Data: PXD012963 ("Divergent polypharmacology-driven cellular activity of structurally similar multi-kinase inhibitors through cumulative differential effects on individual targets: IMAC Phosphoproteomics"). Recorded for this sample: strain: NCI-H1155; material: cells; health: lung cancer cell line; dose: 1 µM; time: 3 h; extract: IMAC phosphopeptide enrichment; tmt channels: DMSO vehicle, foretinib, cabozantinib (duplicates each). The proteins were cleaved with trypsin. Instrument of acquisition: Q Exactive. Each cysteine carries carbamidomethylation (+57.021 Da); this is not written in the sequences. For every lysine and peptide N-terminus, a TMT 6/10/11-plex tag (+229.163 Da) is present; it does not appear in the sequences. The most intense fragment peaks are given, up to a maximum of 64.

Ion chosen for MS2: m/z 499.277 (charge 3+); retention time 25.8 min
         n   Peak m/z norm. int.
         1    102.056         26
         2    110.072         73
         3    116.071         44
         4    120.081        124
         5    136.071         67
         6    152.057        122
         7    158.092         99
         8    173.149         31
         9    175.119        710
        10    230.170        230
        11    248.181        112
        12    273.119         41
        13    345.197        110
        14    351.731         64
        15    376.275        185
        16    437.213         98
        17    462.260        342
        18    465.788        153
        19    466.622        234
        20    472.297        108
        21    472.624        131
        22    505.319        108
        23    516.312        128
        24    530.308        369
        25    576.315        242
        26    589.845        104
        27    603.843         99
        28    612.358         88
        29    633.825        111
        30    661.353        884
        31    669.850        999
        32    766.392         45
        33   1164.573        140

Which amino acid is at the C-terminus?
The residue is arginine (R).

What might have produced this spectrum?
DLDKEFDR (almost certain, 99%)

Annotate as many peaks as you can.
102.056 [imm. E]; 120.081 [imm. F]; 158.092 [y1-NH3]; 175.119 [y1]; 230.170 [intact tag]; 273.119 [y2-NH3]; 345.197 [b1]; 437.213 [y3]; 462.260 [y5 2+]; 465.788 [b4 2+]; 530.308 [b5 2+]; 576.315 [y7 2+]; 603.843 [b6 2+]; 661.353 [b7 2+]

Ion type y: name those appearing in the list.
y1, y3, y5 and y7.

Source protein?
Probable helicase senataxin (SETX, Q7Z333), residues 2358 to 2365.